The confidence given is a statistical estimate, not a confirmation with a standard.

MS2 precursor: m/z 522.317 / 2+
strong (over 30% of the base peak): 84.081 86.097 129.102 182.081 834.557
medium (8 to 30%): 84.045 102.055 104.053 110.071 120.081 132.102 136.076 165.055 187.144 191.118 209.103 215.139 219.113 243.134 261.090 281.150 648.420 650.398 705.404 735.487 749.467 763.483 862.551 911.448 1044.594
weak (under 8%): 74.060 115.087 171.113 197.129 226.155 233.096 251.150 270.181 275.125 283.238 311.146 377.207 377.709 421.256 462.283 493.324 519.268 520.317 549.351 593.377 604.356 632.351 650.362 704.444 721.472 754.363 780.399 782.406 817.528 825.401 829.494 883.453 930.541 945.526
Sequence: ITKHIGLVY
Estimated confidence: 99%
Runners-up: none
Calculated monoisotopic mass: 1042.6175 Da
Matched intensity: 54%
Backbone bonds with an ion: 6 of 8
Neutral mass: 1042.619 Da
Fragment ions: 74.060 (immonium T), 84.081 (immonium K-NH3), 86.097 (immonium L/I), 110.071 (immonium H), 136.076 (immonium Y), 182.081 (y(1)), 187.144 (a(2)), 197.129 (b(2)-H2O), 215.139 (b(2)), 270.181 (int GLV), 281.150 (y(2)), 421.256 (int HIGL), 462.283 (b(4)-H2O), 593.377 (b(5)), 650.398 (b(6)), 735.487 (a(7)), 763.483 (b(7)), 829.494 (y(7)), 834.557 (a(8)), 862.551 (b(8)), 930.541 (y(8))

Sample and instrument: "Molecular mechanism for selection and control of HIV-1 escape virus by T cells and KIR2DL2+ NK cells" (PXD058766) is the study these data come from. Species listed for the study: Homo sapiens and Human immunodeficiency virus 1. The sample: strain: CD4.221-C*12:02; material: B lymphoblastoid cells; treatment: HIV-1 NL4-3 PolV472A infection; genotype: virus Pol V472A mutant; time: 3 days post infection; extract: HLA class I peptides (W6/32 immunoprecipitation); fraction: even fraction pool. Prep note: protease digestion skipped. Acquisition instrument: Q Exactive HF.